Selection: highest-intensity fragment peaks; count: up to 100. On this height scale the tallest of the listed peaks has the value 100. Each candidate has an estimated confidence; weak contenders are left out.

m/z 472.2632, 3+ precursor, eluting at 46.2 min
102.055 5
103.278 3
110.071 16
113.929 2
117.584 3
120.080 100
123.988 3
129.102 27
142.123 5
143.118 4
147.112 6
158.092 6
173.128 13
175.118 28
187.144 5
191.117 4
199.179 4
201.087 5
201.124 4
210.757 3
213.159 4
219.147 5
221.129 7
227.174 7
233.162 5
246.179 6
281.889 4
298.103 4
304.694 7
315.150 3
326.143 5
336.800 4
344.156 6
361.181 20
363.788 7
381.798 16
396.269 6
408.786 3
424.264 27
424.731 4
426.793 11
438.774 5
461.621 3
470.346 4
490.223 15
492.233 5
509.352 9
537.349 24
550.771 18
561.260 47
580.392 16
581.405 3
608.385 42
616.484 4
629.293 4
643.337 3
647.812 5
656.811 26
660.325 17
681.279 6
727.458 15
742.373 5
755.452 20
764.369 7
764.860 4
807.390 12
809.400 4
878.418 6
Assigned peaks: 175.118 is y1, 361.181 is y3, 490.223 is y4, 561.260 is y5, 660.325 is y6, 807.390 is y7, 424.264 is b4, 537.349 is b5, 608.385 is b6, 304.694 is b6^2, 755.452 is b7, 158.092 is y1-17, 344.156 is y3-17, 396.269 is a4, 509.352 is a5, 580.392 is a6, 727.458 is a7, 201.087 is internal-AE, 213.159 is internal-VI, 102.055 is immonium E, 120.080 is immonium F
Match: RAPVIAFVAEGER 0.99
PTMs: none; Elemental formula: C63H103N19O18; Monoisotopic mass: 1413.7728 Da; Bond coverage: 8 of 12; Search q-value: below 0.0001; Measured neutral mass: 1413.768 Da; Order not fixed by the main ion series: R1-V4, G11-E12

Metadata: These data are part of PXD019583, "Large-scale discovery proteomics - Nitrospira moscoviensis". Biological source: Nitrospira moscoviensis. Conditions of this sample: run type: fraction series; strain: M-1; genome: NZ_CP011801.1; material: cells; medium: NOB mineral salts medium with nitrite; setting: membrane bioreactor, steady state; extract: soluble protein fraction, high pH reversed-phase fractionated; fraction: high pH fraction 8. Proteins were cut into peptides with trypsin. MS used: Q Exactive.